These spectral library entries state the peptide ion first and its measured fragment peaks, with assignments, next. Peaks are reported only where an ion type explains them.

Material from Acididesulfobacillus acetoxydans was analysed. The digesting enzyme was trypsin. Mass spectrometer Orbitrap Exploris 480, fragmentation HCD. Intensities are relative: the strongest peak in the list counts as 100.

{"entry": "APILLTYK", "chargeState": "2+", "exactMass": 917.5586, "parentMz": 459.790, "peaks": {"129.103": [100, "y1-H2O+"],"130.087": [18, "y1-NH3+"],"136.077": [83, "Y immonium"],"141.103": [21, "a2+"],"147.113": [31, "y1+"],"169.099": [21, "b2+"],"411.227": [15, "y3+"],"424.272": [43, "y7++"],"524.310": [13, "y4+"],"637.393": [44, "y5+"],"750.479": [40, "y6+"]}}
Confidence: confident